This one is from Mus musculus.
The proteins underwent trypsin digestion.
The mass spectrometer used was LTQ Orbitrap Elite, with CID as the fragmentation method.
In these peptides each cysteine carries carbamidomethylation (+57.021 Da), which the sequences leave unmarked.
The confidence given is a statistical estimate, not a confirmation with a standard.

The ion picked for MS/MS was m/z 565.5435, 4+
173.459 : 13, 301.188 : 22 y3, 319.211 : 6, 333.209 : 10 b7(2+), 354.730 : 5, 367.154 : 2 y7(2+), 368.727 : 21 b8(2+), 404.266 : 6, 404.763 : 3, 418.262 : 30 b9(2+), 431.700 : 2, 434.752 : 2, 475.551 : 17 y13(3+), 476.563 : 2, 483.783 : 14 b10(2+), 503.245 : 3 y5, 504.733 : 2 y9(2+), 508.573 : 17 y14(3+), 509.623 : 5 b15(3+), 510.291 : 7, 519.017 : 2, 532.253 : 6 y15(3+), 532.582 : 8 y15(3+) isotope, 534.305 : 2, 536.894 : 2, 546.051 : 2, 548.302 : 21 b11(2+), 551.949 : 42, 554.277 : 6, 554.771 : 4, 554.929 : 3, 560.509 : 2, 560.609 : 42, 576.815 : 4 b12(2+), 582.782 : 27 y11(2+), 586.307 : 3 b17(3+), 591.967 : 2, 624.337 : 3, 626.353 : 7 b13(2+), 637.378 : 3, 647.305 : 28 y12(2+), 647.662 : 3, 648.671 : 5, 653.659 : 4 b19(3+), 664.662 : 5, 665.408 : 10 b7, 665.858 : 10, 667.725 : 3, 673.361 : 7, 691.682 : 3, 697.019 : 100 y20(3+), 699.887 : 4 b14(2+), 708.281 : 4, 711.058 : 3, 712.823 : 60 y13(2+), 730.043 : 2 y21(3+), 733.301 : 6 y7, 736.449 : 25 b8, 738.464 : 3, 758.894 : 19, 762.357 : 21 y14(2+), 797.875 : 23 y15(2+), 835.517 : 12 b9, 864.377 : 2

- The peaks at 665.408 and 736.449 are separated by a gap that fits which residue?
  Gap 71.041: alanine (A), residue mass 71.037.

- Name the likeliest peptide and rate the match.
  AVGRAPLAVMEGVFKDDSDPGK
Match confidence: 99%

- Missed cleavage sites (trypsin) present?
  2, C-terminal to R4 and K15.